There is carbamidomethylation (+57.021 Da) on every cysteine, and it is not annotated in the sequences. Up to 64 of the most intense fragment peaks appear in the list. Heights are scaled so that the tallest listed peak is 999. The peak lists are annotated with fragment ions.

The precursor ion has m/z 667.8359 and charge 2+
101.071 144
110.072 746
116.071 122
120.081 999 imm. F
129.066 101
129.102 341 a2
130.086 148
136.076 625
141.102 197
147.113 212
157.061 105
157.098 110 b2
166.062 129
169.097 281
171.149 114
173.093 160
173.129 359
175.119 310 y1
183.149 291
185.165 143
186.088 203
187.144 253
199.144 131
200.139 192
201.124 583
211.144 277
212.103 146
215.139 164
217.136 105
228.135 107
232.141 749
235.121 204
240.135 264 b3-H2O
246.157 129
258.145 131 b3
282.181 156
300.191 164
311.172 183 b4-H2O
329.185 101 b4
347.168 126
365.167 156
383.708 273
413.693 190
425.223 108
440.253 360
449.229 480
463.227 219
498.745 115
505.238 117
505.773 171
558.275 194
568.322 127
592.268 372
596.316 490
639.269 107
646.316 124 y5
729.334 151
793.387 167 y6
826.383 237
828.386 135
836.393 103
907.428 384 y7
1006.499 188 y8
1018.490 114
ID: VGTAVNFEDNLR, probability 99%
Intensity explained: 22%; Backbone bonds with an ion: 7 of 11; Source protein: Pentafunctional AROM polypeptide (ARO1, P08566); Protein positions: 1229-1240; Organism: Saccharomyces cerevisiae; Residues whose order the peaks leave open: V1-G2, E8-L11

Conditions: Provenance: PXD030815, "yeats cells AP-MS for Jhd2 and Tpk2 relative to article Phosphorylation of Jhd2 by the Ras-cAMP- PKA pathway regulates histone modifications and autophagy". Sampled organism(s): Saccharomyces cerevisiae. Proteins were subjected to digestion with trypsin. Instrument: Q Exactive HF (fragmentation by HCD).